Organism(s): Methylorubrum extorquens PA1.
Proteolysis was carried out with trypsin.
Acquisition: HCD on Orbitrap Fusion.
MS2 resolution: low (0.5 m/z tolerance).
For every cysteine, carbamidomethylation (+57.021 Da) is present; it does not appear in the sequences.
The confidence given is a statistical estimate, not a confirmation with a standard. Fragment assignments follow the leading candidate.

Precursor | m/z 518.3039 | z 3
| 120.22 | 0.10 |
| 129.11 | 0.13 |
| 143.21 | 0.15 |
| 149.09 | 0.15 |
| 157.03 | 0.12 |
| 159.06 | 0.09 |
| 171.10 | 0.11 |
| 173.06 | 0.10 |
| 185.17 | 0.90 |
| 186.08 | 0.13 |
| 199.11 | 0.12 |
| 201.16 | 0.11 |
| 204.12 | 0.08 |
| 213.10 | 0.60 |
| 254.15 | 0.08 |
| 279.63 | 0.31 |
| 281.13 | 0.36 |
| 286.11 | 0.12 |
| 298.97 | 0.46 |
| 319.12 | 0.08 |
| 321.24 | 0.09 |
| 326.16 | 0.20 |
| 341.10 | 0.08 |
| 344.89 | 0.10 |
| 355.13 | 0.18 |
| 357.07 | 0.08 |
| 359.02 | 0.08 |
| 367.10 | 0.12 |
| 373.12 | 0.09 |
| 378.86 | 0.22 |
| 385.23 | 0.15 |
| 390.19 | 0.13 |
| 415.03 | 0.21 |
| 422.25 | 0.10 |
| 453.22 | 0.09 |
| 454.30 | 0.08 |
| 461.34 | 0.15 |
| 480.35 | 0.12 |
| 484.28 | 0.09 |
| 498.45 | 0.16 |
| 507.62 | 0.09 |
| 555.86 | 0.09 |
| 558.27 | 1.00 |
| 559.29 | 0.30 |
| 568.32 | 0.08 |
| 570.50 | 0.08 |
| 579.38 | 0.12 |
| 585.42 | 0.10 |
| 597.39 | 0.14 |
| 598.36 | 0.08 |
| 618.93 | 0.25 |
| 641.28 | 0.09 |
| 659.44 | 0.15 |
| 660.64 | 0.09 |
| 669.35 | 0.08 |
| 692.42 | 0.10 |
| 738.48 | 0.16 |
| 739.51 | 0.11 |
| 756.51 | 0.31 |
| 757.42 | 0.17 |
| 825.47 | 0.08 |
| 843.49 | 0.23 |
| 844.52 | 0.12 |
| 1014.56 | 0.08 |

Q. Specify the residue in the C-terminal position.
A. Lysine, written K.

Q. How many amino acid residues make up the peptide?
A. 16 residues.

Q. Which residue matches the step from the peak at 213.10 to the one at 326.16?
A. The match is leucine or isoleucine (L/I): gap 113.06, residue mass 113.08.

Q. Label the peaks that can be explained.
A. 204.12 y2 +GK, 390.19 y4 +GE, 461.34 y5 +A, 558.27 y6 +P, 279.63 y6(2+), 659.44 y7 +T, 756.51 y8 +P, 378.86 y8(2+), 843.49 y9 +S, 422.25 y9(2+), 213.10 b2 +LV, 326.16 b3 +L, 597.39 b6 +VTA, 129.11 y1-18, 373.12 y4-17, 641.28 y7-18, 579.38 b6-18, 692.42 b7-18, 185.17 a2, 498.45 b10(2+) or a5, 559.29 y6 iso1, 757.42 y8 iso1, 844.52 y9 iso1

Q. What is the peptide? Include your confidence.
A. {"LVLVTAISPTPAGEGK": "99%"}

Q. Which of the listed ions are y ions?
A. y2, y4, y5, y6, y7, y8 and y9.

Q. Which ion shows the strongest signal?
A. m/z 558.27 is due to y6, that is, the last 6 residues (PAGEGK), charge 1+.

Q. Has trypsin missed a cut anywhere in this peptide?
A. Zero.